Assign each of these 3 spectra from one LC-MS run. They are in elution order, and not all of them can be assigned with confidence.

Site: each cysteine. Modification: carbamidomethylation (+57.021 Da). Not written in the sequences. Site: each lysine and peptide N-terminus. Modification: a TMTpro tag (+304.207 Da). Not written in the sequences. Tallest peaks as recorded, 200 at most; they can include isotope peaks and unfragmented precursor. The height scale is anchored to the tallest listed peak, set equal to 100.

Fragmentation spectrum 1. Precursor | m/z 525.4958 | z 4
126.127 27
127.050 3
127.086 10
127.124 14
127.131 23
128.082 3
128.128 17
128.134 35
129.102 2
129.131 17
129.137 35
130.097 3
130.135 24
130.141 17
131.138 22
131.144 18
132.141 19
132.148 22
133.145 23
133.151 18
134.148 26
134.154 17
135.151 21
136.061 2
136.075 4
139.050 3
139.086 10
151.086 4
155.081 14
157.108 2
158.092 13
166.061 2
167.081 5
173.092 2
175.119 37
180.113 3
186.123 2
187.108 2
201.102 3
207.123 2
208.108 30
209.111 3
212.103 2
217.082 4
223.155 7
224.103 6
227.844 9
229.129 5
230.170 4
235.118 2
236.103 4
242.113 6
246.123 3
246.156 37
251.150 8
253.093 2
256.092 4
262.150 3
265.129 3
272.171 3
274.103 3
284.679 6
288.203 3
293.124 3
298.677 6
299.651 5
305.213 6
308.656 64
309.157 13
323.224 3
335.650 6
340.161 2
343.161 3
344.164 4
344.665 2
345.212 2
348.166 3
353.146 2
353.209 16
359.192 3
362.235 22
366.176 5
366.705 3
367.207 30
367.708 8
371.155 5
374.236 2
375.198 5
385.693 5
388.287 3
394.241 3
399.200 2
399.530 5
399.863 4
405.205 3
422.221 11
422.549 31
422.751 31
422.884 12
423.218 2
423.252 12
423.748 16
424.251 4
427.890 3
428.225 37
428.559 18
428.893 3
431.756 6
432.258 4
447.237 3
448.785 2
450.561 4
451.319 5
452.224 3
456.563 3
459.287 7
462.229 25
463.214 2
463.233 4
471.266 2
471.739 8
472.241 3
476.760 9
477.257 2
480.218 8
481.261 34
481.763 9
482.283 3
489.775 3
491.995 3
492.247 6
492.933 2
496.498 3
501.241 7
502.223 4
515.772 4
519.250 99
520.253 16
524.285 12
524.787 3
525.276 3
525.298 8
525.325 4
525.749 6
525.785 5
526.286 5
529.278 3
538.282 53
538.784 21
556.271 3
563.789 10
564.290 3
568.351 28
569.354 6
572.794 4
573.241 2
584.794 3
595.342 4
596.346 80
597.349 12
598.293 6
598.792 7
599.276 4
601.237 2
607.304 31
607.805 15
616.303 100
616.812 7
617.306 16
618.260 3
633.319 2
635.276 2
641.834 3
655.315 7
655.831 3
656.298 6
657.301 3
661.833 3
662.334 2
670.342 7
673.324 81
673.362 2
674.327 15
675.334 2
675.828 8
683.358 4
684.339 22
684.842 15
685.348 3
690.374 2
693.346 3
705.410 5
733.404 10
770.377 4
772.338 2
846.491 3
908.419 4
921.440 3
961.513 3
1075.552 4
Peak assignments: 126.127 tag reporter, 127.086 internal PG-CO, 127.124 tag reporter, 127.131 tag reporter, 128.128 tag reporter, 128.134 tag reporter, 129.131 tag reporter, 129.137 tag reporter, 130.135 tag reporter, 130.141 tag reporter, 131.138 tag reporter, 131.144 tag reporter, 132.141 tag reporter, 132.148 tag reporter, 133.145 tag reporter, 133.151 tag reporter, 134.148 tag reporter, 134.154 tag reporter, 135.151 tag reporter, 155.081 internal PG, 157.108 y1-H2O, 158.092 y1-NH3, 175.119 y1, 207.123 internal PH-CO, 212.103 internal GPG, 217.082 internal SE, 223.155 internal HL-CO, 224.103 internal PGS-H2O, 229.129 y2-NH3, 235.118 internal PH, 242.113 internal PGS, 246.156 y2, 251.150 internal HL, 256.092 internal GSE-H2O, 274.103 internal GSE, 298.677 b3^2, 299.651 y6-H2O^2, 305.213 cleaved tag, 308.656 y6^2, 309.157 internal PGPG, 343.161 internal LDN, 359.192 b7^3, 362.235 b1, 366.176 internal HLD, 367.207 b4^2, 367.708 b4^2 13C, 371.155 internal PGSE, 375.198 y3, 385.693 y8^2, 423.748 b5^2, 424.251 b5^2 13C, 459.287 b2, 462.229 y4, 463.233 y4 13C, 480.218 internal HLDN, 481.261 b6^2, 481.763 b6^2 13C, 501.241 y5-H2O, 502.223 y5-NH3, 519.250 y5, 520.253 y5 13C, 529.278 b7-H2O^2, 538.282 b7^2, 538.784 b7^2 13C, 568.351 a3, 569.354 a3 13C, 572.794 b8-H2O^2, 596.346 b3, 597.349 b3 13C, 598.293 y6-H2O, 599.276 y6-NH3, 616.303 y6, 617.306 y6 13C, 655.315 y7-H2O, 656.298 y7-NH3, 657.301 y7-NH3 13C, 673.324 y7, 674.327 y7 13C, 675.334 y7 13C2, 693.346 b11-H3PO4^2, 705.410 a4, 733.404 b4, 770.377 y8, 846.491 b5, 961.513 b6, 1075.552 b7
Proposed sequence: GPHHLDNSS(ph)PGPGSEAR, 0.60; GPHHLDNS(ph)SPGPGSEAR, 0.40
These differ only in where the modification sits.

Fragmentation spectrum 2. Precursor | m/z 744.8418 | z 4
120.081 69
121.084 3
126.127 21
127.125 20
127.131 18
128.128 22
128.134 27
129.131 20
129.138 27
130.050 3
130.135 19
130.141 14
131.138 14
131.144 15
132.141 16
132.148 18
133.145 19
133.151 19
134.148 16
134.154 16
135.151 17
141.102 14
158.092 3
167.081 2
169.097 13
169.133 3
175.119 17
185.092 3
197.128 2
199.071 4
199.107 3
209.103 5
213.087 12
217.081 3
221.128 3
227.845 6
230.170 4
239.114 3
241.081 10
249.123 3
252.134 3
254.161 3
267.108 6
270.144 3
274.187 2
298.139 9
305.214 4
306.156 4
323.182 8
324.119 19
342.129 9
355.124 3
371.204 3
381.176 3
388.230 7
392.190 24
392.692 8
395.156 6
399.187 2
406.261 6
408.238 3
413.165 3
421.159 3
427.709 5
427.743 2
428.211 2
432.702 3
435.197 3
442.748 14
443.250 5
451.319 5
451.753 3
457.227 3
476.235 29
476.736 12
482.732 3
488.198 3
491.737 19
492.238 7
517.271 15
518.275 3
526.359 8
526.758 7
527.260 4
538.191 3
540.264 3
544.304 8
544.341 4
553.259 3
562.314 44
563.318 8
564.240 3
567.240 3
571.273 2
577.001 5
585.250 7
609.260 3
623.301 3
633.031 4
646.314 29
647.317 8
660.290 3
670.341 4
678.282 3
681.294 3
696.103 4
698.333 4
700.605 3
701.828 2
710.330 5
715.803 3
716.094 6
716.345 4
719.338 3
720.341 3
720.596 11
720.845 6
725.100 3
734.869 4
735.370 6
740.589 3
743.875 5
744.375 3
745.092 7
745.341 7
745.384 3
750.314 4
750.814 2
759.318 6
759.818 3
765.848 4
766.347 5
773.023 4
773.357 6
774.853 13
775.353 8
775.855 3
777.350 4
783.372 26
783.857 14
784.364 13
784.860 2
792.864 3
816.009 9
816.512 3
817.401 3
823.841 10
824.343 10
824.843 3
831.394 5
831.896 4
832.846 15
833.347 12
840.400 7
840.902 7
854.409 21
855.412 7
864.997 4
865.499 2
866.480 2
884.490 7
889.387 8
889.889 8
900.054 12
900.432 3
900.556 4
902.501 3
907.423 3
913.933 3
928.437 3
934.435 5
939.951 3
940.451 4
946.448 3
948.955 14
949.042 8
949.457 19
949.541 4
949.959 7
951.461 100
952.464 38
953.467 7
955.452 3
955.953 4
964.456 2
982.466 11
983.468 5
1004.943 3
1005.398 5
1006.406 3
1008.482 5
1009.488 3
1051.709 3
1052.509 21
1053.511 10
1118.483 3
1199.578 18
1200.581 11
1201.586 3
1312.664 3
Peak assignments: 120.081 F immonium, 121.084 F immonium 13C, 126.127 tag reporter, 127.125 tag reporter, 127.131 tag reporter, 128.128 tag reporter, 128.134 tag reporter, 129.131 tag reporter, 129.138 tag reporter, 130.135 tag reporter, 130.141 tag reporter, 131.138 tag reporter, 131.144 tag reporter, 132.141 tag reporter, 132.148 tag reporter, 133.145 tag reporter, 133.151 tag reporter, 134.148 tag reporter, 134.154 tag reporter, 135.151 tag reporter, 141.102 internal PA-CO, 158.092 y1-NH3, 167.081 internal PS-H2O, 169.097 internal PA, 175.119 y1, 185.092 internal PS, 199.071 internal SE-H2O, 199.107 internal TP, 209.103 internal AH, 217.081 internal SE, 221.128 internal FT-CO, 239.114 internal HE-CO, 249.123 internal FT, 252.134 internal TPA-H2O, 254.161 internal PR, 267.108 internal HE, 270.144 internal TPA, 274.187 y2, 305.214 cleaved tag, 306.156 internal PAH, 371.204 y3-NH3, 388.230 y3, 392.190 y6^2, 392.692 y6^2 13C, 406.261 b1, 408.238 b5-H3PO4^2, 421.159 internal S(ph)PR, 427.709 y7^2, 428.211 y7^2 13C, 435.197 internal PAHE, 457.227 b5^2, 476.235 y8^2, 476.736 y8^2 13C, 488.198 internal PSSSE, 491.737 b6-H3PO4^2, 492.238 b6-H3PO4^2 13C, 517.271 y4, 518.275 y4 13C, 526.758 y9^2, 527.260 y9^2 13C, 540.264 b7-H3PO4^2, 562.314 b3-H3PO4, 563.318 b3-H3PO4 13C, 564.240 internal PAHEE, 585.250 internal PPSSSE, 646.314 y5, 647.317 y5 13C, 660.290 b3, 678.282 internal PAHEEN, 681.294 b9^2, 715.803 b10-H2O^2, 719.338 b11-H3PO4^2, 740.589 precursor-NH3^4, 759.318 b11-H2O^2, 759.818 b11-H2O^2 13C, 766.347 y6-NH3, 773.023 y20^3, 773.357 y20^3 13C, 783.372 y6, 783.857 b12-H3PO4^2, 784.364 b12-H3PO4^2 13C, 784.860 b12-H3PO4^2 13C2, 823.841 b12-H2O^2, 824.343 b12-H2O^2 13C, 824.843 b12-H2O^2 13C2, 832.846 b12^2, 833.347 b12^2 13C, 840.400 b13-H3PO4^2, 840.902 b13-H3PO4^2 13C, 854.409 y7, 855.412 y7 13C, 889.387 b13^2, 889.889 b13^2 13C, 900.432 y16^2, 913.933 b14-H3PO4^2, 934.435 y8-NH3, 939.951 y17-H2O^2, 940.451 y17-NH3^2, 948.955 y17^2, 949.457 y17^2 13C, 949.959 y17^2 13C2, 951.461 y8, 952.464 y8 13C, 953.467 y8 13C2, 964.456 b15-H3PO4^2, 982.466 b6-H3PO4, 983.468 b6-H3PO4 13C, 1052.509 y9, 1053.511 y9 13C, 1199.578 y10, 1200.581 y10 13C, 1201.586 y10 13C2, 1312.664 y11
Proposed sequence: TSS(ph)PRS(ph)PPSSSEIFTPAHEENVR, 0.75; TS(ph)SPRS(ph)PPSSSEIFTPAHEENVR, 0.20
These differ only in where the modification sits.

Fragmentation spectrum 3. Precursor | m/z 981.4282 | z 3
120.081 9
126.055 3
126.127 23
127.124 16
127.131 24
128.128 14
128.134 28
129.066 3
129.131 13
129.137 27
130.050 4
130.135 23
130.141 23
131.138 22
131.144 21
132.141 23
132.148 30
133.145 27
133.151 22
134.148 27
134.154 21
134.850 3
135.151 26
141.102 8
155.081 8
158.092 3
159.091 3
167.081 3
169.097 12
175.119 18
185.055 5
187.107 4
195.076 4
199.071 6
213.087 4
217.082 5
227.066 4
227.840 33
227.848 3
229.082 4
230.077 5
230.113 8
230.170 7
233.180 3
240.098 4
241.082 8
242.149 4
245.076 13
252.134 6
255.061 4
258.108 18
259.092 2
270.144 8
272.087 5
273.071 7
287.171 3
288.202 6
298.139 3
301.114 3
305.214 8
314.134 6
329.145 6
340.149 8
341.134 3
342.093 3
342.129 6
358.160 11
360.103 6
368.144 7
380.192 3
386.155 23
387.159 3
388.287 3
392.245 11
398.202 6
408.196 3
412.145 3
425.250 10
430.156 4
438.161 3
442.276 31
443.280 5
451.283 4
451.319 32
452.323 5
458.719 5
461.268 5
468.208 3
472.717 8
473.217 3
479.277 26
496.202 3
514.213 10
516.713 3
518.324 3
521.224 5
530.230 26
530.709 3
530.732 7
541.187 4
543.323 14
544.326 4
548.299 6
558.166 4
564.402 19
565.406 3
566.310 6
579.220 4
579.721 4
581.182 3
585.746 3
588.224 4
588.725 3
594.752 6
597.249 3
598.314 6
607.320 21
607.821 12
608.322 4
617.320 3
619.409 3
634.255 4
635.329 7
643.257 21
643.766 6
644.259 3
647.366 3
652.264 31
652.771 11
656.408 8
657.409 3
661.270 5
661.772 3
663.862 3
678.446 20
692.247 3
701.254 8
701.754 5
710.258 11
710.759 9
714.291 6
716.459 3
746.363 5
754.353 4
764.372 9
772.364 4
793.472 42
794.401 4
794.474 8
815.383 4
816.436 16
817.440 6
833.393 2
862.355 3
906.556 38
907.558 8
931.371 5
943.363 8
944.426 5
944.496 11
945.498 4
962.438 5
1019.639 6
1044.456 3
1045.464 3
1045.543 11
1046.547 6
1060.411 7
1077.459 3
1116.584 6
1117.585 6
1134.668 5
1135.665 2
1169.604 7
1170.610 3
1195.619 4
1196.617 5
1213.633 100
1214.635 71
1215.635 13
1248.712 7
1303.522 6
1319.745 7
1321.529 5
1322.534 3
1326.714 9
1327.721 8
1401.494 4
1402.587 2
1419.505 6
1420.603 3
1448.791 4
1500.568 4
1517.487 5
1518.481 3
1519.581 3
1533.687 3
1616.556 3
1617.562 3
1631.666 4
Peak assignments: 126.127 tag reporter, 127.124 tag reporter, 127.131 tag reporter, 128.128 tag reporter, 128.134 tag reporter, 129.131 tag reporter, 129.137 tag reporter, 130.135 tag reporter, 130.141 tag reporter, 131.138 tag reporter, 131.144 tag reporter, 132.141 tag reporter, 132.148 tag reporter, 133.145 tag reporter, 133.151 tag reporter, 134.148 tag reporter, 134.154 tag reporter, 135.151 tag reporter, 158.092 y1-NH3, 175.119 y1, 252.134 internal PAT-H2O, 270.144 internal PAT, 288.202 y2, 305.214 cleaved tag, 342.093 internal DED-H2O, 360.103 internal DED, 392.245 b1, 398.202 internal PATQ, 425.250 y4-NH3, 442.276 y4, 443.280 y4 13C, 451.283 a2, 461.268 b2-H2O, 479.277 b2, 543.323 y5, 544.326 y5 13C, 548.299 b3-H2O, 566.310 b3, 598.314 y11-H2O^2, 607.320 y11^2, 607.821 y11^2 13C, 608.322 y11^2 13C2, 635.329 b4-H3PO4, 656.408 y6, 657.409 y6 13C, 663.862 y12^2, 764.372 b5-H3PO4, 816.436 y7, 817.440 y7 13C, 862.355 b5, 931.371 b6-H3PO4, 944.496 y8, 945.498 y8 13C, 1045.543 y9, 1046.547 y9 13C, 1060.411 b7-H3PO4, 1116.584 y10, 1117.585 y10 13C, 1195.619 y11-H2O, 1196.617 y11-NH3, 1213.633 y11, 1214.635 y11 13C, 1215.635 y11 13C2, 1326.714 y12, 1327.721 y12 13C, 1419.505 b10-H3PO4, 1517.487 b10, 1518.481 b10 13C, 1616.556 b11, 1617.562 b11 13C, 1631.666 b12-H3PO4
Proposed sequence: SSSS(ph)ES(ph)EDEDVIPATQCLTPGIR, 0.90; SSS(ph)SES(ph)EDEDVIPATQCLTPGIR, 0.05
These differ only in where the modification sits.

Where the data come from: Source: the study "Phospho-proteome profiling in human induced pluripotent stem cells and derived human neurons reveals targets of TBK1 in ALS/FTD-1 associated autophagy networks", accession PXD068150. The analysed material came from Homo sapiens. Recorded for this sample: method: TMTpro 18-plex, Orbitrap HCD MS2. Protease for the digest: trypsin. Fragmentation mode: HCD.